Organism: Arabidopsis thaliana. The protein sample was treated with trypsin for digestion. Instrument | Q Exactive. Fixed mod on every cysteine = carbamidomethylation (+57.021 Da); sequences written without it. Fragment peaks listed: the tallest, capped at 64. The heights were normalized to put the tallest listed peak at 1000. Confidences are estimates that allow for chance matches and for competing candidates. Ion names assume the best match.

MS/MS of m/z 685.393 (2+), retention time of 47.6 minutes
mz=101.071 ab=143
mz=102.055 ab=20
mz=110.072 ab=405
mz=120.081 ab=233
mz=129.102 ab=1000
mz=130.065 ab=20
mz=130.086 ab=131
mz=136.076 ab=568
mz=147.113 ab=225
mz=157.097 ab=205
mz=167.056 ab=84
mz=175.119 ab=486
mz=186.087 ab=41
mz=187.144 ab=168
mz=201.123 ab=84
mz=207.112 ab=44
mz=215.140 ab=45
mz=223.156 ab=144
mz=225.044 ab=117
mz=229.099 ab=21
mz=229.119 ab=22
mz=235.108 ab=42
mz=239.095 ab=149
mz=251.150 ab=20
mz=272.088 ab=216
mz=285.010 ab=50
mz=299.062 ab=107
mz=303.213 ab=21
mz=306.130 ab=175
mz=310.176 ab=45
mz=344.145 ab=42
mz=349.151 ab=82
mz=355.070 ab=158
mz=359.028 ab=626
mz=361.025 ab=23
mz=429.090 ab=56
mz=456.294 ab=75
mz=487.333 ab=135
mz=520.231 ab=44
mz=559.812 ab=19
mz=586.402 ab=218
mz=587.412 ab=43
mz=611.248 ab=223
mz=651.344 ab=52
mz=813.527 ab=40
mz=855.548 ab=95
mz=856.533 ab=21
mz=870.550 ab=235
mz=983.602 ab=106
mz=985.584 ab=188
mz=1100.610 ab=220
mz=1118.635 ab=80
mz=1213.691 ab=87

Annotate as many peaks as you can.
a2 = 129.10 | y1 = 175.12 | y8 = 870.55 | y10 = 1100.61 | y5 = 586.40 | b2 = 157.10 | y9 = 985.58 | imm Q = 101.07 | y4 = 487.33 | y11 = 1213.69 | internal-LDD = 344.15 | y7 = 813.53 | y2 = 303.21

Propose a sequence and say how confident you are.
GVLDDGQVVAIKR
Confidence: 0.99